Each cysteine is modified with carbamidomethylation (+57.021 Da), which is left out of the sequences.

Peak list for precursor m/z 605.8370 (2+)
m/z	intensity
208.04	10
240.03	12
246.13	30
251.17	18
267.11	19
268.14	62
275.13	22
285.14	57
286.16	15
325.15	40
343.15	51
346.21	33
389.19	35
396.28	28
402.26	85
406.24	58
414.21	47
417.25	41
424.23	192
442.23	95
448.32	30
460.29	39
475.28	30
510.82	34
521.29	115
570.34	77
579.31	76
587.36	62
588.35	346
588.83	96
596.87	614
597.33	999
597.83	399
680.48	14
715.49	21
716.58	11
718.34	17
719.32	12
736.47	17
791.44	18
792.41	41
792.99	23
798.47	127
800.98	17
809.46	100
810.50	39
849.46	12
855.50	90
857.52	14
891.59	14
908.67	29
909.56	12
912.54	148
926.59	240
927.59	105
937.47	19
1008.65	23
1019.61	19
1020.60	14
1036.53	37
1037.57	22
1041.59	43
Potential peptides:
- QRPNLAEVQR - 99%
Modifications: none; Elemental formula: C50H87N19O16; Calculated mass: 1209.6578 Da; Matched intensity: 27%; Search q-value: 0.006; Order not shown by the fragments: Q1-R2, P3-N4, L5-E7, V8-Q9
Peak identities:
- parent-H2O++, 596.87
- y8+, 926.59
- y8+ isotope, 927.59
- b7+, 809.46
- y3+, 402.26
- b2-NH3+, 268.14
- b7-NH3+, 792.41
- b7+ isotope, 810.50
- b9+, 1036.53
- a9+, 1008.65
- b9+ isotope, 1037.57
- y6+, 715.49
- y6+ isotope, 716.58

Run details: organism=Acidithiobacillus caldus. Experimental condition: material: planktonic cells. Proteins were cut into peptides with trypsin. Measurements were performed with LTQ Orbitrap Elite as the instrument. The fragment scans are low resolution (about ±0.5 m/z).